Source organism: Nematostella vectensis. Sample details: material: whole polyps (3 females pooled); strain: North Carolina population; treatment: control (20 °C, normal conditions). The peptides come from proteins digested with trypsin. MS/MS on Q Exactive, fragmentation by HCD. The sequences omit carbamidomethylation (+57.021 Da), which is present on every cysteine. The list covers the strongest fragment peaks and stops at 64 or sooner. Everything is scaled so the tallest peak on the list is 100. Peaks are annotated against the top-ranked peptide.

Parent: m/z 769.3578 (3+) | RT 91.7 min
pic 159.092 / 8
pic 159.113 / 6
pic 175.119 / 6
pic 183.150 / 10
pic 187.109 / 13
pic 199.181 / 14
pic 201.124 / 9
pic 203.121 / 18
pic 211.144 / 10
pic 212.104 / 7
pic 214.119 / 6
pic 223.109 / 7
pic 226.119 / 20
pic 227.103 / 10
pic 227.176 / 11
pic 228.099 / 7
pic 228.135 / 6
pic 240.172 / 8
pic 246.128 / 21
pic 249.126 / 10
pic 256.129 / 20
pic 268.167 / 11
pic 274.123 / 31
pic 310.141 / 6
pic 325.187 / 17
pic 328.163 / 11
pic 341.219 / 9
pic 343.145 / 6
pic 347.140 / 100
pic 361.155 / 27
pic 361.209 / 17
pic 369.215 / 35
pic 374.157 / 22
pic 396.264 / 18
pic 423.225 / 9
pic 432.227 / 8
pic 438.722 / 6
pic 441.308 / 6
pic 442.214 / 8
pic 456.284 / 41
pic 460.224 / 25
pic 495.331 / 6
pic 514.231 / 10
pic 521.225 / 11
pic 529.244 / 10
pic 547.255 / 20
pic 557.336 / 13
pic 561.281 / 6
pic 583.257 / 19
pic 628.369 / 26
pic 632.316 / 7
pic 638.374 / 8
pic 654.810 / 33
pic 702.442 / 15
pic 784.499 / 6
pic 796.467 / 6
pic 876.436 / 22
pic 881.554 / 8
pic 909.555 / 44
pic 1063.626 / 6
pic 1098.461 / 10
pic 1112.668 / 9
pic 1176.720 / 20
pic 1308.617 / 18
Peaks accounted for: 175.12 y1 +R, 561.28 y4 +WEA, 632.32 y5 +A, 876.44 y7 +PF, 438.72 y7(2+), 159.09 imm. W
First choice: ANPNVESSTATNDEPFAWEAR 0.60 / something unlisted 0.40
Precursor neutral mass: 2305.052 Da